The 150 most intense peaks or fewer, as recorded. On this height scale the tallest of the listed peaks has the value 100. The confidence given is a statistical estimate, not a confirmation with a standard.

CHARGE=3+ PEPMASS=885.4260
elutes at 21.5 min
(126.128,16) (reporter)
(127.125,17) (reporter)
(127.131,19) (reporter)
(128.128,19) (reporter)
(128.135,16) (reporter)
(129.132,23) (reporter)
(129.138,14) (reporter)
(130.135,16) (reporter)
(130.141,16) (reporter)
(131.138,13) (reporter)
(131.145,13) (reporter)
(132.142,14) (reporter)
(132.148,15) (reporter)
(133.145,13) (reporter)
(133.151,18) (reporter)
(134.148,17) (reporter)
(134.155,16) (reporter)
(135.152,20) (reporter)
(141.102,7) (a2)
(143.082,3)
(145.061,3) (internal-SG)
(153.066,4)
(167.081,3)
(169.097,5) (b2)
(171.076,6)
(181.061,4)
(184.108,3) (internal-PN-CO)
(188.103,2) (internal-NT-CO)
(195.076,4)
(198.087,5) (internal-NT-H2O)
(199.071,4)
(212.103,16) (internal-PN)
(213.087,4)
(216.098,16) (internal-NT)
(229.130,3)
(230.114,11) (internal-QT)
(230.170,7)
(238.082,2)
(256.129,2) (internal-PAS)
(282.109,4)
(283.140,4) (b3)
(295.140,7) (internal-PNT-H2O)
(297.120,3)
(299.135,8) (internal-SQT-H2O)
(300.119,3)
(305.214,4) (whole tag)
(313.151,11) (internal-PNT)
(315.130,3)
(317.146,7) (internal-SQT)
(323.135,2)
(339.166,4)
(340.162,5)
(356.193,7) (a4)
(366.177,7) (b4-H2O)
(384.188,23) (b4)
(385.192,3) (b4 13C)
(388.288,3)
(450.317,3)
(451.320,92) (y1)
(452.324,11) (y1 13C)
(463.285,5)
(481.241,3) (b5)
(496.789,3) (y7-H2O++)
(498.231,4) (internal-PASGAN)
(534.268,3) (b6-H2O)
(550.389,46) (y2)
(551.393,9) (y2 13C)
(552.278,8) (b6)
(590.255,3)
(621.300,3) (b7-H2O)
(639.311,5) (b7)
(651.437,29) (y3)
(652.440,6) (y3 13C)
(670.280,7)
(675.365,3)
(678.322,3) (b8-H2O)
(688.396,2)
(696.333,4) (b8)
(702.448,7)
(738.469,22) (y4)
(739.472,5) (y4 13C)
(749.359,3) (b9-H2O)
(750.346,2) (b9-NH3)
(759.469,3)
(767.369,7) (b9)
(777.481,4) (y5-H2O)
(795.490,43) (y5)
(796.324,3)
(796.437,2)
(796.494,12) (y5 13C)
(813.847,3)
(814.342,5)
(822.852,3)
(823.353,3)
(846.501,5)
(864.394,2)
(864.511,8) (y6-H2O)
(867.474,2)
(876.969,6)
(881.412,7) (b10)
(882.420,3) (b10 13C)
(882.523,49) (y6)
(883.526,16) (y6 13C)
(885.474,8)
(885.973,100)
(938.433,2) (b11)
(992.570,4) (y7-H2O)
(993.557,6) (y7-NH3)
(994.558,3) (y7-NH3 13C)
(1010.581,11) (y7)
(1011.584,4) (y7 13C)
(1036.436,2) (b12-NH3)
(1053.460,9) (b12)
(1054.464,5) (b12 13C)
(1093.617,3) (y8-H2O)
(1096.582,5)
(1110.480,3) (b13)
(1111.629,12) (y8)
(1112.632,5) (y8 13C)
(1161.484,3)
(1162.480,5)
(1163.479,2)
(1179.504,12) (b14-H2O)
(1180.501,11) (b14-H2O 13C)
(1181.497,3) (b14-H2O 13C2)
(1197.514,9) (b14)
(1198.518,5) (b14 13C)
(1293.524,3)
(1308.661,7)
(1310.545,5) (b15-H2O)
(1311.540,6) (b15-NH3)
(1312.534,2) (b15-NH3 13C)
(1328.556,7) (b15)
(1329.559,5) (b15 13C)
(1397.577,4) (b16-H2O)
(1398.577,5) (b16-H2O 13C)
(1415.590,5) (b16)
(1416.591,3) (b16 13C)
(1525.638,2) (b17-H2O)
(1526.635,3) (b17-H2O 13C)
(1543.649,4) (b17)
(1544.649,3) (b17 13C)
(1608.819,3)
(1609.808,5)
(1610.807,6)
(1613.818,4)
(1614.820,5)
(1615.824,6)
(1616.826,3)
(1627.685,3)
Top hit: APNTPASGANGDGSMSQTQSGSTVK[+304.2071] [0.99]
Molecular formula: C100[13C]7H177N31[15N]2O43S
Calculated mass: 2653.2574 Da
Cleavages seen: 23 of 24
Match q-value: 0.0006
Source protein: Protease 1 (P15636)
Measured neutral mass: 2653.256 Da
Order taken from the database: A1-P2

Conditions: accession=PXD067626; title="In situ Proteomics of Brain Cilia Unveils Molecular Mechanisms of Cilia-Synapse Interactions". The specimen is from Mus musculus. The digesting enzyme was trypsin. The fragments were produced by HCD.